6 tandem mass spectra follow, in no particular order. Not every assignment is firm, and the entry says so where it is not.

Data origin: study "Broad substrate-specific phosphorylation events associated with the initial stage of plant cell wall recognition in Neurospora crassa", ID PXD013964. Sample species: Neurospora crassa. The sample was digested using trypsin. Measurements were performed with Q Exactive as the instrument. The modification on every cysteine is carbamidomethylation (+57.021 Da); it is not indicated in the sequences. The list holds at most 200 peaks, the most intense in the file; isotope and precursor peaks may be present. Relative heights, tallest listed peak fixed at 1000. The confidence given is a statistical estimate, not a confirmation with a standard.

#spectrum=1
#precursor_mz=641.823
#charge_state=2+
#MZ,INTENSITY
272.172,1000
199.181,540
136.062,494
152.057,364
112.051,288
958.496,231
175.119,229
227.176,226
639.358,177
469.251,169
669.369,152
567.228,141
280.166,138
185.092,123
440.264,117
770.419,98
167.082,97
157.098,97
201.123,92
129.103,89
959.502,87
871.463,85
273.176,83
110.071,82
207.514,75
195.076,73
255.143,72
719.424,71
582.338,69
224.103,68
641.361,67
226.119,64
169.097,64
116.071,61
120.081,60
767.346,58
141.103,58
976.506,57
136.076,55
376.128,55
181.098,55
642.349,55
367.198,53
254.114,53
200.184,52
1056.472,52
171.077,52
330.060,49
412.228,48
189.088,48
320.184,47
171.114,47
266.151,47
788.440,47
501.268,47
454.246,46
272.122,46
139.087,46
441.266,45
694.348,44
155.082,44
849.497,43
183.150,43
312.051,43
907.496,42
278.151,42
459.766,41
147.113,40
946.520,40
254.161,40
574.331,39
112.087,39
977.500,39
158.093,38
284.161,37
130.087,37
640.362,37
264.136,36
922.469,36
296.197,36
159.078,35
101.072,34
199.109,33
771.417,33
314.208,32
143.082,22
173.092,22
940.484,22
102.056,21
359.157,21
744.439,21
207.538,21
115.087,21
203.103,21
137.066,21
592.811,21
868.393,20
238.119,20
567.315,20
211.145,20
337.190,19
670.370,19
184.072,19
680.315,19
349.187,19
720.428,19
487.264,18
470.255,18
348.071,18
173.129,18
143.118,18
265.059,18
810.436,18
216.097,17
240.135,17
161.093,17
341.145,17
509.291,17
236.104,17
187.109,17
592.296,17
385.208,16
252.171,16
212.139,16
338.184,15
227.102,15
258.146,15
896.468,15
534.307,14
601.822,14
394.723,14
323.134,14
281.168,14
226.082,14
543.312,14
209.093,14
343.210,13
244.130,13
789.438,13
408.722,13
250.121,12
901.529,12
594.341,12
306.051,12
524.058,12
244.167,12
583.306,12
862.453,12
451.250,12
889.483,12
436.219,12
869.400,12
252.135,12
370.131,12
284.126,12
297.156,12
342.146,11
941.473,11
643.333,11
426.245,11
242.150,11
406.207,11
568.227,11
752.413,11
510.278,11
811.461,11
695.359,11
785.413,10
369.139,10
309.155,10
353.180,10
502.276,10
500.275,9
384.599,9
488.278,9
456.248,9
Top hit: ILSTTSIGGT[+79.9663]PR
Conf.: 99%
Ions assigned: y2 at 272.172 | a2 at 199.181 | y10-H3PO4 at 958.496 | y1 at 175.119 | b2 at 227.176 | y5-H3PO4 at 469.251 | y7-H3PO4 at 669.369 | y5 at 567.228 | internal TT-H2O at 185.092 | y8-H3PO4 at 770.419 | internal LS at 201.123 | y10-H3PO4 M+1 at 959.502 | y9-H3PO4 at 871.463 | y2 M+1 at 273.176 | y2-NH3 at 255.143 | y6-H3PO4 at 582.338 | y7 at 767.346 | a2 M+1 at 200.184 | y10 at 1056.472 | internal ST-H2O at 171.077 | y4-H3PO4 at 412.228 | internal ST at 189.088 | internal IG at 171.114 | y2-H2O at 254.161 | Imm-R-NH3 at 112.087 | y1-NH3 at 158.093 | b3-H2O at 296.197 | y8-H3PO4 M+1 at 771.417 | b3 at 314.208 | internal TT at 203.103 | y8 at 868.393 | y7-H3PO4 M+1 at 670.370 | y6 at 680.315 | y5-H3PO4 M+1 at 470.255 | internal LS-CO at 173.129 | internal IG-CO at 143.118 | internal SIG-H2O at 240.135 | internal ST-CO at 161.093 | internal SIG at 258.146 | y8 M+1 at 869.400 | y5 M+1 at 568.227

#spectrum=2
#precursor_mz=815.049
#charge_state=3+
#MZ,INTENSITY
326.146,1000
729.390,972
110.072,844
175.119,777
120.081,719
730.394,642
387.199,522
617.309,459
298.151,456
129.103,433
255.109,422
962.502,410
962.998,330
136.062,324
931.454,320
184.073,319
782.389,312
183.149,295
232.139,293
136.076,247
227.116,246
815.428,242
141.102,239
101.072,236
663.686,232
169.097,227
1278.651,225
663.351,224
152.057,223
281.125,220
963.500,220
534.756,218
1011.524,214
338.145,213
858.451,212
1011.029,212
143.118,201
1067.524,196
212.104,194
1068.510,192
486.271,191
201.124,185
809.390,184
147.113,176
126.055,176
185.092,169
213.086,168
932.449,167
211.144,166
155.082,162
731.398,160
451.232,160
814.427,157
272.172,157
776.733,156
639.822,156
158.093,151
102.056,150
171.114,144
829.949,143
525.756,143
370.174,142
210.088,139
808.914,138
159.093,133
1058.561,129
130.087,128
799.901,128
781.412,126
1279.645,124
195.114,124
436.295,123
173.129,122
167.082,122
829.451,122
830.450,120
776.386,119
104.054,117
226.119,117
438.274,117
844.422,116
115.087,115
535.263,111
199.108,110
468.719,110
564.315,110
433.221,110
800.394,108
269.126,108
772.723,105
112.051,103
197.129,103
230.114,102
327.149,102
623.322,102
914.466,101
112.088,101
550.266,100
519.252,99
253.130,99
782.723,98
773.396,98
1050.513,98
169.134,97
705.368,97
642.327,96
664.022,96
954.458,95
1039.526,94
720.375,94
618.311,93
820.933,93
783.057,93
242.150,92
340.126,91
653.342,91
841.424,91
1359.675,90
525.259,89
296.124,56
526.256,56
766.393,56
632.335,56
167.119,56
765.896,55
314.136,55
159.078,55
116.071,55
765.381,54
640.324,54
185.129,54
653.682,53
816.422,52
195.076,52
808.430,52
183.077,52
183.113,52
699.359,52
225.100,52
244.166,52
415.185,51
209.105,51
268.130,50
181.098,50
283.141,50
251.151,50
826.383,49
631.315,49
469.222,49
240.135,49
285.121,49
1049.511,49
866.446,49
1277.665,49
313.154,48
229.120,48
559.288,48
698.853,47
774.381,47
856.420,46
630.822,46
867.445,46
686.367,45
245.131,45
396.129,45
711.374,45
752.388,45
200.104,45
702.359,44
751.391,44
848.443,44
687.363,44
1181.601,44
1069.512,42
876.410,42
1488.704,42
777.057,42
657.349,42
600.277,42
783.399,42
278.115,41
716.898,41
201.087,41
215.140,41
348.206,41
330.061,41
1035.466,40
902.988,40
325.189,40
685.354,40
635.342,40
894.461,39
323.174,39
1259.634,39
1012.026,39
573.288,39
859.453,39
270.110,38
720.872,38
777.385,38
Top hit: GSS[+79.9663]SSRGPQQLPLHSDPIGTEGR
Conf.: 25%
Alternative assignments: GS[+79.9663]SSSRGPQQLPLHSDPIGTEGR (confidence 25%); GSSSS[+79.9663]RGPQQLPLHSDPIGTEGR (confidence 20%); GSSS[+79.9663]SRGPQQLPLHSDPIGTEGR (confidence 20%)
The peaks do not settle the modification site.
Ions assigned (best match): y7 at 729.390 | Imm-H at 110.072 | y1 at 175.119 | y7 M+1 at 730.394 | y9 at 931.454 | p-H3PO4+++ at 782.389 | y2 at 232.139 | Imm-Q at 101.072 | y12 at 1278.651 | y10++ at 534.756 | b11-H3PO4 at 1067.524 | y10 at 1068.510 | p-NH3+++ at 809.390 | y9 M+1 at 932.449 | y7 M+2 at 731.398 | y12++ at 639.822 | y1-NH3 at 158.093 | Imm-E at 102.056 | y10-H2O++ at 525.756 | y12 M+1 at 1279.645 | y8 at 844.422 | internal PQQLP at 564.315 | Imm-R-NH3 at 112.088 | internal PLHSD at 550.266 | y5 at 519.252 | p-H3PO4+++ M+1 at 782.723 | y10-H2O at 1050.513 | b10-H3PO4 at 954.458 | p-H3PO4+++ M+2 at 783.057 | internal HSD at 340.126 | y10-H2O++ M+1 at 526.256 | y6 at 632.335 | y12++ M+1 at 640.324 | y3++ at 181.098 | internal GPQ at 283.141 | b9-H3PO4 at 826.383 | y12-NH3++ at 631.315 | b13-H3PO4 at 1277.665 | y12-H2O++ at 630.822 | y7-H2O at 711.374 | b15-H3PO4++ at 751.391 | y11 at 1181.601 | y10 M+1 at 1069.512 | internal PLH at 348.206

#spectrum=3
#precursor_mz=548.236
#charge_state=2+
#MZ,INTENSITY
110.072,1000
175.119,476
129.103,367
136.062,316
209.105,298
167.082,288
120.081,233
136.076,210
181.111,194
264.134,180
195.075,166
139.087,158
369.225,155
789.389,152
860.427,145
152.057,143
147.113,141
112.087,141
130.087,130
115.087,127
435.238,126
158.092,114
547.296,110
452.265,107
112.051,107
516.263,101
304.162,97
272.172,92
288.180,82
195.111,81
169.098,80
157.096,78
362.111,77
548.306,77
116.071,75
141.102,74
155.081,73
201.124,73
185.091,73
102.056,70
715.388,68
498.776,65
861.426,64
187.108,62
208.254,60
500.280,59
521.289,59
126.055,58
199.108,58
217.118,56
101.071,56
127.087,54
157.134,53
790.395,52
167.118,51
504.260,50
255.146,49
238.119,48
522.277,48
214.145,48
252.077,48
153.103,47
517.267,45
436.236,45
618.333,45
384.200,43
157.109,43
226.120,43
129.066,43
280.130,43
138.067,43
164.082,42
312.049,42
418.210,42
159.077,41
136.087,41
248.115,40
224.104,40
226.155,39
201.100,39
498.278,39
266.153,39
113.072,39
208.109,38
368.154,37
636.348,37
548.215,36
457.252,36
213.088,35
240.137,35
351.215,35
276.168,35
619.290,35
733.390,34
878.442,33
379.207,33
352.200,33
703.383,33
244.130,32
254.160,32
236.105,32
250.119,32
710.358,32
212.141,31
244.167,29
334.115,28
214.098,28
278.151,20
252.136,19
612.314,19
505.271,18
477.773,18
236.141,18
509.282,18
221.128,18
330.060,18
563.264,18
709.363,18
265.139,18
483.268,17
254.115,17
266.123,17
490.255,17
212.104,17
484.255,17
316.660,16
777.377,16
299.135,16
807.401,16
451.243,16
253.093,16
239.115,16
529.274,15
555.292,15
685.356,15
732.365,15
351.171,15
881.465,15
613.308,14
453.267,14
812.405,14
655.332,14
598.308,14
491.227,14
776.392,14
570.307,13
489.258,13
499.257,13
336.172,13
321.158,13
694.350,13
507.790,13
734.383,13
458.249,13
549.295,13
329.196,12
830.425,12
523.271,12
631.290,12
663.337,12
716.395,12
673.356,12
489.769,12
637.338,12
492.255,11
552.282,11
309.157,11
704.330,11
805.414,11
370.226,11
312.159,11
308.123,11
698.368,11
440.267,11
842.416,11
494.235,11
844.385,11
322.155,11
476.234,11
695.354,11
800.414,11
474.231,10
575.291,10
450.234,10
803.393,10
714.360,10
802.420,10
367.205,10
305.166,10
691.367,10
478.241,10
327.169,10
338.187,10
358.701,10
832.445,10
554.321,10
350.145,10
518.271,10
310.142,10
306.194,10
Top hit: HAGIDS[+79.9663]PYR
Conf.: 98%
Ions assigned: Imm-H at 110.072 | y1 at 175.119 | b2 at 209.105 | Imm-Y at 136.076 | a2 at 181.111 | y7-H3PO4 at 789.389 | y8-H3PO4 at 860.427 | Imm-R-NH3 at 112.087 | y3 at 435.238 | y1-NH3 at 158.092 | y8-H3PO4 M+1 at 861.426 | y7-H3PO4 M+1 at 790.395 | y4-H3PO4 at 504.260 | y1-H2O at 157.109 | y3-NH3 at 418.210 | b3-H2O at 248.115 | a4 at 351.215 | y5-H3PO4 at 619.290 | b4 at 379.207 | b6-H3PO4 at 563.264 | b3 at 266.123 | y6-H3PO4 at 732.365 | y2-NH3 at 321.158 | b5 at 494.235 | b5-H2O at 476.234 | y2 at 338.187 | y5-H3PO4++ at 310.142

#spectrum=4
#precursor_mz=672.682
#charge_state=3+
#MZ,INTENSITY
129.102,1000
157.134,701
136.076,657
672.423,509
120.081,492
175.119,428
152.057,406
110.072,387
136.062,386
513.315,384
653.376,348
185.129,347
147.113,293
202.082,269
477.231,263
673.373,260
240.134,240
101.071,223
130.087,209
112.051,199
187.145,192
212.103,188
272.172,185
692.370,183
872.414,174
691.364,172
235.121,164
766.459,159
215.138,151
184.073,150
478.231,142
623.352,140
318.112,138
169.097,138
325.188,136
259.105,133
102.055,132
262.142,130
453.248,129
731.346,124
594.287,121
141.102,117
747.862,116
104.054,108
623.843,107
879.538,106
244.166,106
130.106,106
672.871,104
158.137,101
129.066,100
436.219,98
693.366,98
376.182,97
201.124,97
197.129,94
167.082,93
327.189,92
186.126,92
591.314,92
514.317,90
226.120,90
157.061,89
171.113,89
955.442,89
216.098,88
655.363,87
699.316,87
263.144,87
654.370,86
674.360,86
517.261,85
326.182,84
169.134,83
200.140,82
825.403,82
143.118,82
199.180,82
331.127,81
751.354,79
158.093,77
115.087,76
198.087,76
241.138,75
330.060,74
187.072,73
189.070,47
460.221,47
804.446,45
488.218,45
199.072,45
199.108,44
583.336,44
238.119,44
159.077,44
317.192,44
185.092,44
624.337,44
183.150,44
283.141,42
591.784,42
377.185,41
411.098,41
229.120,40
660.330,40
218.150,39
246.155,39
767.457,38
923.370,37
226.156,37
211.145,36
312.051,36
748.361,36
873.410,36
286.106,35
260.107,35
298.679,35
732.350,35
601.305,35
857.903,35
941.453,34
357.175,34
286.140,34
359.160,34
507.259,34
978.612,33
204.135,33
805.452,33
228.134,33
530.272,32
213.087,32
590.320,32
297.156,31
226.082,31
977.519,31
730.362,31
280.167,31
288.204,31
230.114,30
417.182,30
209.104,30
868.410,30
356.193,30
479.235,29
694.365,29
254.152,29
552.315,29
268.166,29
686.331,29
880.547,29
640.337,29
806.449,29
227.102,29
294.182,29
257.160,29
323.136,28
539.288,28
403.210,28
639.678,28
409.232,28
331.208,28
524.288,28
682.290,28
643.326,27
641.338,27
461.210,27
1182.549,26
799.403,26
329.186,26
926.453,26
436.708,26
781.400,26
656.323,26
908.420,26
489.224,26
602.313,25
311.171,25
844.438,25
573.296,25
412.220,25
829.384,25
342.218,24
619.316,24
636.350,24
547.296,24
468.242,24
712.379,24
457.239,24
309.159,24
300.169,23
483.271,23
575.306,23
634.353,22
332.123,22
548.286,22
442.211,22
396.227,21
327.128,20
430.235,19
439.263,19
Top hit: MGEVAPNLQVILGT[+79.9663]PVAAR
Conf.: 99%
Ions assigned: y1 at 175.119 | y5 at 513.315 | y7-H3PO4 at 653.376 | Imm-Q at 101.071 | y8-H3PO4 at 766.459 | b3 at 318.112 | Imm-E at 102.055 | Imm-M at 104.054 | y9-H3PO4 at 879.538 | y7++ at 376.182 | y7-H3PO4++ at 327.189 | y5 M+1 at 514.317 | b7 at 699.316 | y7 at 751.354 | y1-NH3 at 158.093 | b2 at 189.070 | a5 at 460.221 | b5 at 488.218 | y3 at 317.192 | y2 at 246.155 | y8-H3PO4 M+1 at 767.457 | y6-H3PO4++ at 298.679 | y10-H3PO4 at 978.612 | y9 at 977.519 | b4 at 417.182 | y9-H3PO4 M+1 at 880.547 | y5++ at 257.160 | b7-NH3 at 682.290 | b5 M+1 at 489.224 | y3-NH3 at 300.169

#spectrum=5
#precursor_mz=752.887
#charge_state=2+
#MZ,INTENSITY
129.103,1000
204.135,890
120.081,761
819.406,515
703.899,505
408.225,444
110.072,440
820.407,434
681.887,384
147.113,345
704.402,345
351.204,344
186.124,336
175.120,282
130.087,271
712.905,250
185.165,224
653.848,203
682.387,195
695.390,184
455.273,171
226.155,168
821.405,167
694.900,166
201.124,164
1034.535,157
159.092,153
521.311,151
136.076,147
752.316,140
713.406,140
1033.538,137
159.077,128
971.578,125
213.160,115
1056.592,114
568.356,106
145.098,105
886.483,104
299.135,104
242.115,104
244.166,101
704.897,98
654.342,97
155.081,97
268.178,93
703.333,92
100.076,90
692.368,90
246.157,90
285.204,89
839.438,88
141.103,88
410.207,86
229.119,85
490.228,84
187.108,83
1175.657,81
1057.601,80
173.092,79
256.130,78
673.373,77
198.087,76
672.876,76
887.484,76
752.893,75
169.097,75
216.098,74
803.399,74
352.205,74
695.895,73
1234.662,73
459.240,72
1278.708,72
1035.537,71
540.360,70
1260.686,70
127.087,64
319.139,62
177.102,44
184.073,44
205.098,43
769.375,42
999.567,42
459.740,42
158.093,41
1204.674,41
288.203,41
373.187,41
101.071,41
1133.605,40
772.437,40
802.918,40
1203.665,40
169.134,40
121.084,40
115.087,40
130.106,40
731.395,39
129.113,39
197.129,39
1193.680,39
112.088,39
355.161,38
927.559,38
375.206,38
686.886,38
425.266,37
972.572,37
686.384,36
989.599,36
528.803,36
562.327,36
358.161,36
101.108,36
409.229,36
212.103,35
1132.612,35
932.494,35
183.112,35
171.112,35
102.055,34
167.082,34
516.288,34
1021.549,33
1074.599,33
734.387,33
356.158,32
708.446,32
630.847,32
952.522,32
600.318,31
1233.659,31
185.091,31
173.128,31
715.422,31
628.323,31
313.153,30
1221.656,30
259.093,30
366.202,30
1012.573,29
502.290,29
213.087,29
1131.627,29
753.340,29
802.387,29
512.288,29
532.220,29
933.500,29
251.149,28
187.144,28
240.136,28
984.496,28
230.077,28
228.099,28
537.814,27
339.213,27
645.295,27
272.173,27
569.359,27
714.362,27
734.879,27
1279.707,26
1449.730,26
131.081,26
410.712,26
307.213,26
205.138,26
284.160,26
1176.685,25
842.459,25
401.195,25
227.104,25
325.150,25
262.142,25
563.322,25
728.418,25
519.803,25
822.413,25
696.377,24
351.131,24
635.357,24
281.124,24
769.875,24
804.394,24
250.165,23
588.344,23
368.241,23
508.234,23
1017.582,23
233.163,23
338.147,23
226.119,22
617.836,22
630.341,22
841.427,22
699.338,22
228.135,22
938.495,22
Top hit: KRTS[+79.9663]IFGNLGFGK
Conf.: 80%
Alternative assignments: KRT[+79.9663]SIFGNLGFGK (confidence 20%)
The peaks do not settle the modification site.
Ions assigned (best match): y1-H2O at 129.103 | y2 at 204.135 | Imm-F at 120.081 | p-H3PO4++ at 703.899 | y4 at 408.225 | y1 at 147.113 | p-H3PO4++ M+1 at 704.402 | y3 at 351.204 | y2-H2O at 186.124 | y1-NH3 at 130.087 | b4-H3PO4 at 455.273 | y5 at 521.311 | b10-H3PO4 at 1056.592 | b5-H3PO4 at 568.356 | b8-H3PO4 at 886.483 | b2-NH3 at 268.178 | y7 at 692.368 | b2 at 285.204 | y8 at 839.438 | y2-NH3 at 187.108 | b10-H3PO4 M+1 at 1057.601 | b8-H3PO4 M+1 at 887.484 | p++ at 752.893 | y3 M+1 at 352.205 | y12-H3PO4 at 1278.708 | b12-H3PO4 at 1260.686 | internal FGN at 319.139 | b9-H3PO4 at 999.567 | b11-H3PO4 M+1 at 1204.674 | b11-H3PO4 at 1203.665 | Imm-F M+1 at 121.084 | y1-H2O M+1 at 130.106 | Imm-R at 129.113 | Imm-R-NH3 at 112.088 | internal LGFG at 375.206 | b10-H3PO4++ at 528.803 | a1 at 101.108 | y4 M+1 at 409.229 | y10-H3PO4 at 1021.549 | b12-H3PO4++ at 630.847 | y9 at 952.522 | b6-H3PO4 at 715.422 | b5-H3PO4 M+1 at 569.359 | y12-H3PO4 M+1 at 1279.707 | y2 M+1 at 205.138 | y6 at 635.357 | b3-H2O at 368.241

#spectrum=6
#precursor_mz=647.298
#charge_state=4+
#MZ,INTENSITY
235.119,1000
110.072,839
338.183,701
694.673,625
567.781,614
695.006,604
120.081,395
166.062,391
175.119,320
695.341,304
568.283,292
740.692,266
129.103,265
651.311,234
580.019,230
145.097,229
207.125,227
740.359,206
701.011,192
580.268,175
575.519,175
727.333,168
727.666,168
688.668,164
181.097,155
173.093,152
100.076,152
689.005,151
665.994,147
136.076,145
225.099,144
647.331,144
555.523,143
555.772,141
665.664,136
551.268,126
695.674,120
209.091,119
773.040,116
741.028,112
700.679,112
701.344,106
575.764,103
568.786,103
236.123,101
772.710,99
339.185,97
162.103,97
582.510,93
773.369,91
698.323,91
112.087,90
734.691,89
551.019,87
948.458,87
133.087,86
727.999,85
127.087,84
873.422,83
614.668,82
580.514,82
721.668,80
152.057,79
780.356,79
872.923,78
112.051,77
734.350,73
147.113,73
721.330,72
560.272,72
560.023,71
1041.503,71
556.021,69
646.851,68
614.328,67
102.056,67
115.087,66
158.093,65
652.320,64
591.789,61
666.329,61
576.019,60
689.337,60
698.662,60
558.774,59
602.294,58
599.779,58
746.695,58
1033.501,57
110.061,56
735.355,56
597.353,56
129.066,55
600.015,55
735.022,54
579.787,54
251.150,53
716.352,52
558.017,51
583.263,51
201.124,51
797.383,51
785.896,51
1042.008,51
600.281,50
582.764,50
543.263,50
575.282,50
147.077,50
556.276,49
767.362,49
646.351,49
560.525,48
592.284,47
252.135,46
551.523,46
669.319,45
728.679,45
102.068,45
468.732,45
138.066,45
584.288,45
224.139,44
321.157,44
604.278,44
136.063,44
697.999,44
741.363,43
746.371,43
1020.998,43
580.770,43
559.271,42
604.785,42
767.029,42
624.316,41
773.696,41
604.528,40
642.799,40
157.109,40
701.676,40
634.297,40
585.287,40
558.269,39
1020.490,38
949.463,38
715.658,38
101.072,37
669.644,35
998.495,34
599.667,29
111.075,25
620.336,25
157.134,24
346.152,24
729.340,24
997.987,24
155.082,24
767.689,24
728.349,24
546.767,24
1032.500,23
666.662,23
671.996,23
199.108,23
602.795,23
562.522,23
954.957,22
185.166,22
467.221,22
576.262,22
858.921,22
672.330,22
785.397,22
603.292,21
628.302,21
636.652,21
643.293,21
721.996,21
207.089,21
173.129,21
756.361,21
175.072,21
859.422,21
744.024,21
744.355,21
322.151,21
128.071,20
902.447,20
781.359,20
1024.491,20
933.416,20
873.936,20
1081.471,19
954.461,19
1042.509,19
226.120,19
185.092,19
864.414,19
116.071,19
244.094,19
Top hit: ATPHSSSSFNLRS[+79.9663]PTREPSEYR
Conf.: 80%
Alternative assignments: ATPHSS[+79.9663]SSFNLRSPTREPSEYR (confidence 5%)
The peaks do not settle the modification site.
Ions assigned (best match): Imm-H at 110.072 | y2 at 338.183 | y9++ at 567.781 | Imm-F at 120.081 | y1 at 175.119 | y9++ M+1 at 568.283 | y5 at 651.311 | y19++++ at 580.019 | a2 at 145.097 | y19++++ M+1 at 580.268 | y18+++ at 727.333 | y18+++ M+1 at 727.666 | b2 at 173.093 | Imm-Y at 136.076 | y9++ M+2 at 568.786 | y2 M+1 at 339.185 | y17+++ at 698.323 | Imm-R-NH3 at 112.087 | y18+++ M+2 at 727.999 | y19++++ M+2 at 580.514 | y6 at 780.356 | y18-H3PO4++ at 1041.503 | Imm-E at 102.056 | y1-NH3 at 158.093 | y5 M+1 at 652.320 | y17+++ M+1 at 698.662 | y9-H2O++ at 558.774 | y10-H3PO4++ at 602.294 | y18-H3PO4++ M+1 at 1042.008 | b3-H2O at 252.135 | y7++ at 468.732 | y2-NH3 at 321.157 | y20++++ at 604.278 | y19++++ M+3 at 580.770 | y9-H2O++ M+1 at 559.271 | y20++++ M+1 at 604.528 | p-H2O++++ at 642.799 | y1-H2O at 157.109 | y17-H3PO4++ M+1 at 998.495 | Imm-H M+1 at 111.075 | y11++ at 729.340 | y17-H3PO4++ at 997.987 | b2-H2O at 155.082 | y10-H3PO4++ M+1 at 602.795 | y3 at 467.221 | y10-H3PO4++ M+2 at 603.292 | internal PHS at 322.151 | y6 M+1 at 781.359 | y18-H3PO4++ M+2 at 1042.509